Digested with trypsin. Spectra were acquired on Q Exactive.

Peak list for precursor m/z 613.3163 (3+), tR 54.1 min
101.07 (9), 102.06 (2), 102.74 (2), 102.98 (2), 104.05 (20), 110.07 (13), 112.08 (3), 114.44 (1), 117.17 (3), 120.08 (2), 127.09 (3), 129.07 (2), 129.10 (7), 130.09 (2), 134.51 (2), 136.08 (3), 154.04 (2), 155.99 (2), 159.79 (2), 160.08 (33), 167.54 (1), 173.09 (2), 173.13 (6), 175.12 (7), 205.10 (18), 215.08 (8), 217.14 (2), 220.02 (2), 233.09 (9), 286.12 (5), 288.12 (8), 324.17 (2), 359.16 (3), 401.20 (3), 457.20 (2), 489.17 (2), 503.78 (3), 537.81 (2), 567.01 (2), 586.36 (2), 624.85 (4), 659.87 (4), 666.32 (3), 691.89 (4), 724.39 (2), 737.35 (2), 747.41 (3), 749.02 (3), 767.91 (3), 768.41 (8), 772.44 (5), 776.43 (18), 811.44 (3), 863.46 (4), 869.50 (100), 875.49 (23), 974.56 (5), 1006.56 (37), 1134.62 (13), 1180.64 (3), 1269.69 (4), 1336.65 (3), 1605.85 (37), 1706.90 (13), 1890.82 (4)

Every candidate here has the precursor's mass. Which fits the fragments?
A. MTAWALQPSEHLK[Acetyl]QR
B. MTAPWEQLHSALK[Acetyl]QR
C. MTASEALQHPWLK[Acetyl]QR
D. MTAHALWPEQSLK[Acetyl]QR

C; MTASEALQHPWLK[Acetyl]QR.

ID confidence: confident, 99%
Explained peaks:
101.07 → imm. Q
102.06 → imm. E
104.05 → imm. M
110.07 → imm. H
173.09 → TA internal
175.12 → y(1)
205.10 → a(2)
215.08 → b(2)-H2O
233.09 → b(2)
286.12 → b(3)-H2O
288.12 → ASE internal
359.16 → ASEA internal
401.20 → SEAL internal
503.78 → y(7) 2+
586.36 → y(4)
659.87 → y(10) 2+
724.39 → y(11) 2+
767.91 → y(12) 2+
869.50 → y(6)
1006.56 → y(7)
1134.62 → y(8)
1605.85 → y(13)
1706.90 → y(14)